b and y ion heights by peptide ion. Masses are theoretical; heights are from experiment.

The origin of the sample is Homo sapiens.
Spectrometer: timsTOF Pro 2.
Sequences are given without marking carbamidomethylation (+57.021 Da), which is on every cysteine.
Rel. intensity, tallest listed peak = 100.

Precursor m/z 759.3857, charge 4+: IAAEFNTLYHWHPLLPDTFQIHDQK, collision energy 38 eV
256.166 27 b3
264.132 53 y4++
275.171 47 y2
385.208 81 b4
390.198 36 y3
527.257 68 y4
532.277 100 b5
614.801 30 y10++
640.341 59 y5
671.344 55 y11++
742.359 58 b12++
747.367 35 b7
768.400 82 y6
776.412 52 y13++
790.886 47 b13++
847.428 27 b14++
860.451 49 b8
903.970 42 b15++
915.468 26 y7
1006.510 37 y16++
1131.543 42 y9
1144.584 44 y18++
1228.596 21 y10
1254.639 11 b21++
1341.680 48 y11
1551.817 32 y13

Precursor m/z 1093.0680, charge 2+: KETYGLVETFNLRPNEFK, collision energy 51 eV
359.193 75 b3
579.277 77 b5
692.361 100 b6
790.421 73 y6
791.430 57 b7
1265.664 54 y10
1395.715 69 b12
1493.775 16 y12

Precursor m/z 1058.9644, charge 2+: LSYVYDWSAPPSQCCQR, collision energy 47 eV
623.239 78 y4
626.318 50 b5
751.297 32 y5
927.425 46 b7
935.382 55 y7
1032.435 100 y8
1085.494 31 b9
1103.472 35 y9
1190.504 39 y10
1376.583 58 y11

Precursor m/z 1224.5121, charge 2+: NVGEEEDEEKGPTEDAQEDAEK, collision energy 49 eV
591.262 39 y5
790.358 62 y7
905.385 69 y8
1034.427 100 y9
1289.549 45 y12
1414.597 7 b13

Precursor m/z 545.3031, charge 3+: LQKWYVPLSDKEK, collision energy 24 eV
458.258 5 b7++
458.261 59 y8++
514.800 87 b8++
519.277 60 y4
556.324 34 b4
606.309 96 y5
719.388 65 b5
719.393 100 y6
816.446 58 y7
818.456 57 b6
915.509 53 b7
915.515 79 y8

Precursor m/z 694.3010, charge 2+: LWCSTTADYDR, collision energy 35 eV
300.171 78 b2
460.201 83 b3
547.233 66 b4
568.236 50 y4
639.273 100 y5
740.321 86 y6
841.369 29 y7
928.401 50 y8
1088.431 52 y9

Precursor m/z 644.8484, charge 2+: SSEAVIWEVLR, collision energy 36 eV
288.203 13 y2
304.114 23 b3
375.151 36 b4
387.271 10 y3
474.219 14 b5
516.314 16 y4
587.304 12 b6
702.393 70 y5
773.383 9 b7
815.477 100 y6
902.425 14 b8
914.546 36 y7
985.583 23 y8
1001.494 5 b9
1114.625 9 y9
1201.658 8 y10

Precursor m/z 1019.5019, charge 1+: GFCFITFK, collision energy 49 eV
365.128 48 b3
395.229 55 y3
508.313 22 y4
512.196 100 b4
625.280 16 b5
655.381 66 y5
726.328 45 b6
815.412 30 y6
873.396 10 b7
962.480 35 y7

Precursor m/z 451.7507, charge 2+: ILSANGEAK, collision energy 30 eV
347.193 81 y3
404.214 84 y4
589.294 84 y6
676.326 100 y7
789.410 84 y8

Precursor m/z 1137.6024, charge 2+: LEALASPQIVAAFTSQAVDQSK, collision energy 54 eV
314.171 44 b3
427.255 32 b4
477.230 100 y4
498.292 57 b5
576.299 55 y5
585.324 39 b6
682.377 90 b7
810.436 34 b8
862.427 29 y8
923.520 44 b9
963.474 35 y9
1022.588 8 b10
1110.543 42 y10
1181.580 25 y11
1252.617 38 y12
1351.685 45 y13